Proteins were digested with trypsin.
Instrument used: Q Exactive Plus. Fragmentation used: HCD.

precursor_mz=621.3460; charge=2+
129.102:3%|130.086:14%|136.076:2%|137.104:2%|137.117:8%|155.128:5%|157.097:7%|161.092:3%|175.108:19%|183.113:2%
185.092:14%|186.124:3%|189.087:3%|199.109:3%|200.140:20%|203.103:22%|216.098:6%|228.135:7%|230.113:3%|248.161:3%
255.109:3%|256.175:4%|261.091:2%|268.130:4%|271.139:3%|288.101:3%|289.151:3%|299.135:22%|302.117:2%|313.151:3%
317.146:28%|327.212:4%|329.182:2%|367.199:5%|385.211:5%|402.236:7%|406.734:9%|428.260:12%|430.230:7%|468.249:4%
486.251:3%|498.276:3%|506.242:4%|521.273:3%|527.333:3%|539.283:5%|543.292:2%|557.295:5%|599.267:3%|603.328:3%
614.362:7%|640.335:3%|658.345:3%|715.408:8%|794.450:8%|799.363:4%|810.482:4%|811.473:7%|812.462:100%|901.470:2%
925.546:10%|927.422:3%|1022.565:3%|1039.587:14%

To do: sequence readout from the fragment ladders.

The precursor ion (m/z 621.3460, charge 2+) has a neutral mass of 1240.677 Da.

y-ion ladder, read starting at the C-terminus, from H2O plus a proton (19.018):
y1 155.128: +136.110 = K(+8.01)
y2 256.175: +101.047 = T
y3 327.212: +71.037 = A
y4 428.260: +101.048 = T
y5 527.333: +99.073 = V
y6 614.362: +87.029 = S
y7 715.408: +101.046 = T
y8 812.462: +97.054 = P
y9 925.546: +113.084 = L/I
y10 1039.587: +114.041 = N
From the final y ion to the full peptide (MH+): 202.10 = maybe T + T

b fragments, read from the N-terminus, starting with one proton (1.007):
b2 203.103: +202.096 = maybe A + M, or C + V, or T + T; order not shown
b3 317.146: +114.043 = N
b4 430.230: +113.084 = L/I

So far the sequence reads <202.096>NLPTSVTATK[Label:13C(6)15N(2)], with masses in place of the unread parts. I and L are not distinguished.

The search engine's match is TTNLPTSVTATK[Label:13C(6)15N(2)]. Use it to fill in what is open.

202.096 = TT (calculated 202.095)
Calculated mass 1240.675 Da; observed 1240.677 Da.

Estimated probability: 99%
Identified fragments: 137.117 -> y1-H2O | 155.128 -> y1 | 161.092 -> internal TS-CO | 175.108 -> a2 | 185.092 -> b2-H2O | 189.087 -> internal TS | 199.109 -> internal PT | 200.140 -> internal NL-CO | 203.103 -> b2 | 216.098 -> internal TN | 228.135 -> internal NL | 256.175 -> y2 | 289.151 -> a3 | 299.135 -> b3-H2O | 317.146 -> b3 | 327.212 -> y3 | 329.182 -> internal TNL | 385.211 -> internal PTSV | 402.236 -> a4 | 406.734 -> y8 2+ | 428.260 -> y4 | 430.230 -> b4 | 527.333 -> y5 | 557.295 -> internal PTSVTA | 614.362 -> y6 | 715.408 -> y7 | 794.450 -> y8-H2O | 812.462 -> y8 | 925.546 -> y9 | 1022.565 -> y10-NH3 | 1039.587 -> y10